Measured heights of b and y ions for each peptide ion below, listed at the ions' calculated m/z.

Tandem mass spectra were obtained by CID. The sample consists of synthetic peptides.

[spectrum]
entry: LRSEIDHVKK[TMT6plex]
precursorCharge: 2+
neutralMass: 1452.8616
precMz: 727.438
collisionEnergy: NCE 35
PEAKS
1097.652  23 (y7),
1078.600  53 (b9),
968.609  71 (y6),
950.505  3 (b8),
855.525  3 (y5),
851.437  42 (b7),
740.498  2 (y4),
714.378  5 (b6),
670.896  10 (y9++),
603.439  87 (y3),
599.351  10 (b5),
592.845  4 (y8++),
549.329  15 (y7++),
539.804  10 (b9++),
504.371  6 (y2),
486.267  9 (b4),
484.808  63 (y6++),
475.756  16 (b8++),
428.266  7 (y5++),
426.222  2 (b7++),
376.276  100 (y1),
357.693  2 (b6++),
357.224  12 (b3),
300.179  3 (b5++),
270.192  1 (b2)

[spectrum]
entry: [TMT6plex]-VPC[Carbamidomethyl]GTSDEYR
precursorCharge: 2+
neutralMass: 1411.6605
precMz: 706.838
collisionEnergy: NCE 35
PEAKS
1238.556  4 (b9),
1084.436  100 (y9),
1075.493  28 (b8),
987.384  2 (y8),
946.450  27 (b7),
831.423  2 (b6),
827.353  4 (y7),
744.391  2 (b5),
643.344  2 (b4),
586.322  2 (b3),
582.252  1 (y4),
542.722  7 (y9++),
467.225  23 (y3),
338.182  29 (y2),
329.239  37 (b1)

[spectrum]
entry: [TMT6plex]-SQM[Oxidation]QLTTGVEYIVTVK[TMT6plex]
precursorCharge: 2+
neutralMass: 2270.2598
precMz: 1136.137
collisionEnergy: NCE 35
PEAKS
1695.882  20 (b13),
1596.814  20 (b12),
1483.730  20 (b11),
1438.835  60 (y11),
1337.788  40 (y10),
1320.667  40 (b10),
1236.740  60 (y9),
1191.624  40 (b9),
1092.556  40 (b8),
1080.650  100 (y7),
1035.534  40 (b7),
951.608  60 (y6),
934.487  40 (b6),
833.439  40 (b5),
788.544  40 (y5),
720.355  20 (b4),
675.460  60 (y4),
576.392  100 (y3),
475.344  40 (y2),
376.276  60 (y1)

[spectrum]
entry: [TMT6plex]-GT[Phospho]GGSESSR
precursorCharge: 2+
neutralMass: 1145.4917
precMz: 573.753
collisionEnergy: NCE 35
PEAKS
972.387  3 (b8),
885.355  2 (b7),
798.323  3 (b6),
679.301  25 (y7),
622.279  2 (y6),
582.249  2 (b4),
565.258  100 (y5),
525.227  65 (b3),
478.226  3 (y4),
468.206  6 (b2),
349.183  4 (y3),
340.154  1 (y7++),
287.192  1 (b1),
175.119  4 (y1)

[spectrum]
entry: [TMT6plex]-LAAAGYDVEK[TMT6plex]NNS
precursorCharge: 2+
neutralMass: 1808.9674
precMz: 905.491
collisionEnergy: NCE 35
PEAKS
1476.846  1 (b10),
1396.691  18 (y11),
1325.653  24 (y10),
1254.616  35 (y9),
1197.595  12 (y8),
1119.588  21 (b9),
1034.532  20 (y7),
990.546  12 (b8),
919.505  40 (y6),
891.477  42 (b7),
852.970  100 (b12++),
820.436  22 (y5),
795.948  35 (b11++),
776.450  16 (b6),
738.927  34 (b10++),
734.367  2 (y12++),
698.849  2 (y11++),
691.394  29 (y4),
613.387  18 (b5),
599.301  2 (y8++),
556.366  30 (b4),
485.328  41 (b3),
460.256  2 (y6++),
414.291  33 (b2)

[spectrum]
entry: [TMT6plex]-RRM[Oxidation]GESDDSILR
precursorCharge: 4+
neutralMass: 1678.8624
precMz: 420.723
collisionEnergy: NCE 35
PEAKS
696.841  6 (b10++),
640.299  25 (b9++),
603.346  17 (y5),
596.783  17 (b8++),
539.269  9 (b7++),
502.591  1 (b11+++),
488.319  32 (y4),
481.756  3 (b6++),
464.896  4 (b10+++),
427.201  6 (b9+++),
403.206  1 (y7++),
401.287  30 (y3),
398.191  100 (b8+++),
386.271  1 (b1),
359.690  67 (y6++),
321.506  4 (b6+++),
302.177  4 (y5++),
292.495  9 (b5+++),
288.203  62 (y2),
271.690  10 (b2++),
249.481  1 (b4+++),
244.663  1 (y4++),
230.474  3 (b3+++),
201.147  4 (y3++),
175.119  12 (y1)

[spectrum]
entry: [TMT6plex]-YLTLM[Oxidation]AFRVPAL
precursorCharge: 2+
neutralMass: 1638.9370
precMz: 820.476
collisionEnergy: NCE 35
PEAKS
1247.718  33 (y11),
1134.634  33 (y10),
773.467  33 (y7),
754.928  67 (b11++),
720.449  33 (b4),
702.430  33 (y6),
670.884  67 (b9++),
621.349  100 (b8++),
607.365  33 (b3),
506.318  67 (b2),
393.234  33 (b1)

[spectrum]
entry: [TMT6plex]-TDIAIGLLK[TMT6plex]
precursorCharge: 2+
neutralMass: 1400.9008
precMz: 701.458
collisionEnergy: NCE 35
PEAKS
1071.698  13 (y8),
1026.640  20 (b8),
956.671  58 (y7),
913.556  25 (b7),
843.586  42 (y6),
800.472  20 (b6),
772.549  36 (y5),
743.450  45 (b5),
659.465  78 (y4),
630.366  57 (b4),
602.444  17 (y3),
559.329  32 (b3),
489.360  29 (y2),
446.245  100 (b2),
376.276  39 (y1),
331.218  9 (b1)

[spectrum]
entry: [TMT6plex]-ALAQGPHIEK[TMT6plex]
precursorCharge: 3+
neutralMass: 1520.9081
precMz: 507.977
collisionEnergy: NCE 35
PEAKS
909.536  2 (y6),
904.520  3 (b7),
767.461  2 (b6),
755.461  10 (y4),
670.409  34 (b5),
618.402  57 (y3),
613.387  15 (b4),
611.361  5 (y9++),
573.827  16 (b9++),
554.819  3 (y8++),
519.301  1 (y7++),
505.318  2 (y2),
485.328  9 (b3),
455.271  15 (y6++),
452.764  100 (b7++),
426.761  9 (y5++),
414.291  6 (b2),
378.234  10 (y4++),
376.276  30 (y1),
309.705  1 (y3++),
301.207  2 (b1)

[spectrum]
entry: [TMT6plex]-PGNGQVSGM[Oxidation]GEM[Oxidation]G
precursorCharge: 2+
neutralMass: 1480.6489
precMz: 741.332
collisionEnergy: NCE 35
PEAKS
1259.589  25 (b11),
1130.546  6 (b10),
1098.419  3 (y11),
1073.525  33 (b9),
984.376  4 (y10),
927.355  4 (y9),
926.489  10 (b8),
869.468  42 (b7),
799.296  11 (y8),
782.436  88 (b6),
700.228  100 (y7),
683.367  24 (b5),
613.196  39 (y6),
556.174  6 (y5),
555.309  4 (b4),
498.287  7 (b3),
409.139  9 (y4),
384.244  2 (b2),
352.117  2 (y3),
223.075  5 (y2)

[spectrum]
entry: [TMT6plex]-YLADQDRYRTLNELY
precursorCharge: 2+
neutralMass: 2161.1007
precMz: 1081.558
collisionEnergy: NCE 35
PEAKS
1585.760  1 (y12),
1470.734  20 (y11),
1410.733  4 (b9),
1254.632  2 (b8),
1227.648  63 (y9),
1091.568  3 (b7),
1071.547  4 (y8),
991.021  46 (b14++),
935.467  88 (b6),
934.479  55 (b13++),
908.484  6 (y7),
885.444  4 (y14++),
869.957  12 (b12++),
828.902  2 (y13++),
820.440  6 (b5),
812.936  5 (b11++),
793.384  2 (y12++),
756.394  2 (b10++),
735.870  24 (y11++),
705.870  7 (b9++),
692.382  100 (b4),
627.819  3 (b8++),
614.328  5 (y9++),
577.355  10 (b3),
546.288  4 (b7++),
506.318  11 (b2),
393.234  11 (b1)

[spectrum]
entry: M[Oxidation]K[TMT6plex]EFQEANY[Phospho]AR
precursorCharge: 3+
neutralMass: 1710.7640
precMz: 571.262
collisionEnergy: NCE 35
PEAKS
1078.435  6 (y8),
1038.513  2 (b6),
931.367  5 (y7),
909.470  6 (b5),
803.308  48 (y6),
782.872  9 (y10++),
781.412  19 (b4),
769.333  16 (b10++),
733.815  23 (b9++),
674.266  70 (y5),
634.343  34 (b3),
612.300  18 (b8++),
604.243  31 (y9++),
603.229  50 (y4),
555.279  89 (b7++),
539.721  100 (y8++),
519.760  52 (b6++),
505.301  33 (b2),
489.186  25 (y3),
466.187  30 (y7++),
455.239  83 (b5++),
402.158  11 (y6++),
391.209  40 (b4++),
337.637  5 (y5++),
317.675  40 (b3++),
302.118  3 (y4++),
253.154  3 (b2++),
246.156  9 (y2),
245.096  3 (y3++),
175.119  7 (y1)